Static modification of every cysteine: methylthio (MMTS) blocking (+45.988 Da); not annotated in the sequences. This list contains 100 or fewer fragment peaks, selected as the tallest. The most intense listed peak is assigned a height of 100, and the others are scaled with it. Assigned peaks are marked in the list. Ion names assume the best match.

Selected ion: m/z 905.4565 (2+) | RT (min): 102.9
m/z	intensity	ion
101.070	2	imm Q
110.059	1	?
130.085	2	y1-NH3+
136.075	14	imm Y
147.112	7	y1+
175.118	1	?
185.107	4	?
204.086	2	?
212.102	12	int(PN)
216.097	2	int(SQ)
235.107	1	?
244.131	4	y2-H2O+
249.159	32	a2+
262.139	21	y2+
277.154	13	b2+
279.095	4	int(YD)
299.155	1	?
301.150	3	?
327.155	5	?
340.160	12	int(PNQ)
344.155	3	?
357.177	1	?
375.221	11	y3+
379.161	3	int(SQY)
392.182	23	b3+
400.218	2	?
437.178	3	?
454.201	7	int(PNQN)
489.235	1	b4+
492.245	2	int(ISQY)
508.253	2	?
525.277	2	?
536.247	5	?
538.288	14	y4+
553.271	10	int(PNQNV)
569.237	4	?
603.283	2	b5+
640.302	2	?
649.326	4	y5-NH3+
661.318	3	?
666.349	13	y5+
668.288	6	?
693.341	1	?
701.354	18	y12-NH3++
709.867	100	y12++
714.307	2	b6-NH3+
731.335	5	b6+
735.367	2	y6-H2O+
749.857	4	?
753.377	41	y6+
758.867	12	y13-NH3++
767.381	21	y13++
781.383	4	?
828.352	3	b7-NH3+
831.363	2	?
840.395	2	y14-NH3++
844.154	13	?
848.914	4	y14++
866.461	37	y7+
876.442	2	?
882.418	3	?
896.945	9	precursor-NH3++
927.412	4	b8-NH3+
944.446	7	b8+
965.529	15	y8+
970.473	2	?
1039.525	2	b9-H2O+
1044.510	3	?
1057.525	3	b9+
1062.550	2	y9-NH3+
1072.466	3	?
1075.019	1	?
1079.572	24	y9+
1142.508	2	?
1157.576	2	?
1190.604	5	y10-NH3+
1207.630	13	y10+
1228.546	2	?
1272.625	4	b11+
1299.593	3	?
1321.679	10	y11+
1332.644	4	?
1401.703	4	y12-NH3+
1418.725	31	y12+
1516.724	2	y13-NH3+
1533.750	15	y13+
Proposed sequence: IYDPNQNVISQYIDK (prob. 0.99)
Mods: none | Calculated monoisotopic mass: 1808.8945 Da | Error: +2.2 ppm | Share of listed intensity explained: 85% | Bonds covered: 14 of 14 | From protein: TEP1-F (HPBE_LOCUS11387, A0A3P7YK03) | Observed mass: 1808.898 Da | Order not fixed by the main ion series: none

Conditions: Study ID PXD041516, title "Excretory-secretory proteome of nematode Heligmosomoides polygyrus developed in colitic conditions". The biological source of the sample is Heligmosomoides polygyrus bakeri. Sample details: material: excretory-secretory products; time: L4 stage (6 days post infection). Protease: trypsin. Spectrometer: LTQ Orbitrap Elite.